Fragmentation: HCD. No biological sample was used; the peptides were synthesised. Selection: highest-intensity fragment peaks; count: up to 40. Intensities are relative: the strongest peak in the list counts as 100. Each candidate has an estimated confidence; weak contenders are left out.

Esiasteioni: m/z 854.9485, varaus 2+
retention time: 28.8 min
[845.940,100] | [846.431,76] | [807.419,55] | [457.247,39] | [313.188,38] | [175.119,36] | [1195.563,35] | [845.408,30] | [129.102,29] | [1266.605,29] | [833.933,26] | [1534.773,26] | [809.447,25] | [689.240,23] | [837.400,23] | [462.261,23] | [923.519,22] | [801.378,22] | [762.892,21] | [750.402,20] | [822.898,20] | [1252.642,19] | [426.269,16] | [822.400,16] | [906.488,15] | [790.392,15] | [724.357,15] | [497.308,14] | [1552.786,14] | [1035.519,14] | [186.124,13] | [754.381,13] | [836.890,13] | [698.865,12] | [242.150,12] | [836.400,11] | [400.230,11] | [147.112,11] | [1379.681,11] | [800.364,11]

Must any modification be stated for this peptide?
Yes. Modification list: carbamidomethylation on C6.

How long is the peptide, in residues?
It contains 16 residues.

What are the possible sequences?
ALQLAC[Carbamidomethyl]EVGPGRGPQR (99%)

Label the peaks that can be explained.
- 845.940: precursor-H2O++
- 846.431: precursor-NH3++
- 807.419: y8-NH3
- 457.247: y4
- 313.188: b3
- 175.119: y1
- 1195.563: y11-NH3
- 1266.605: y12-NH3
- 1534.773: b15
- 462.261: y9++
- 923.519: y9
- 762.892: y14++
- 750.402: y7-NH3
- 1252.642: b12
- 426.269: b4
- 906.488: y9-NH3
- 497.308: b5
- 1035.519: y10-NH3
- 754.381: y14-NH3++
- 698.865: y13++
- 242.150: internal-LQ
- 400.230: y3
- 1379.681: y13-NH3